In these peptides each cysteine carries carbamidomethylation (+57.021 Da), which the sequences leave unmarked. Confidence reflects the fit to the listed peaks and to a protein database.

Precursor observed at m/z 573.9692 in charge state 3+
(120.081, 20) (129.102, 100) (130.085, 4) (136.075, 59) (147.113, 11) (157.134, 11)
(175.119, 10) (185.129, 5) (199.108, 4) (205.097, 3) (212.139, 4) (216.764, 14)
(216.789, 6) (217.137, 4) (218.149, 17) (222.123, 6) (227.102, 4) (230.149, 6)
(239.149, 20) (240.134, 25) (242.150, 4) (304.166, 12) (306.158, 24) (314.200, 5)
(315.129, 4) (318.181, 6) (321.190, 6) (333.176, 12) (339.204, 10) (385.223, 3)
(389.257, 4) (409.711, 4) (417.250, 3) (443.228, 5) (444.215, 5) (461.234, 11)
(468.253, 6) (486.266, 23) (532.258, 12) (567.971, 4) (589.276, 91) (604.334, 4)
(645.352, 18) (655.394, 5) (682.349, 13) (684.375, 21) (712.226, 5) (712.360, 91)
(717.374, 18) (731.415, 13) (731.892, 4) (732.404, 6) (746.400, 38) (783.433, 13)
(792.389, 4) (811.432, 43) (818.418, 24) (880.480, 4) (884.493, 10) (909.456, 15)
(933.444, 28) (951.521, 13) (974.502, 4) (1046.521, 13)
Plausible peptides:
1. REVTPEVYTAIQDAK (confidence 0.99)
Modifications: none | Molecular formula: C75H122N20O26 | Calculated monoisotopic mass: 1718.8839 Da | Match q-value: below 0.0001 | Protein: Sugar-phosphatase (yidA, A0AAX1K5X3) | Protein's organism: Streptococcus mutans | Residues the ladder does not order: R1-V3, P5-E6, A10-I11
Fragment assignments: 147.113 y1 +K | 218.149 y2 +A | 333.176 y3 +D | 461.234 y4 +Q | 645.352 y6 +AI | 746.400 y7 +T | 909.456 y8 +Y | 385.223 b3 +REV | 486.266 b4 +T | 712.360 b6 +PE | 811.432 b7 +V | 974.502 b8 +Y | 129.102 y1-H2O | 130.085 y1-NH3 | 443.228 y4-H2O | 468.253 b4-H2O | 783.433 a7 | 567.971 precursor-H2O 3+ | 315.129 int(QDA) | 136.075 imm Y
Probable co-eluting peptide: QKVGFLLDTKGPEMR [z=3] - 175.119 y1 | 306.158 y2 | 589.276 y5 | 717.374 y6 | 818.418 y7 | 933.444 y8 | 1046.521 y9

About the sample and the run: Species of origin: Streptococcus mutans serotype C. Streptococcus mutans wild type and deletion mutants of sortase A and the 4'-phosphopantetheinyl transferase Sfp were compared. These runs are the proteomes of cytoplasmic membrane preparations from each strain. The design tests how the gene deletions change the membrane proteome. Sample conditions: material: cytoplasmic membrane; medium: Terleckyj defined medium; genotype: srtA deletion. The protease used was trypsin. The mass spectrometer used for acquisition was Q Exactive HF.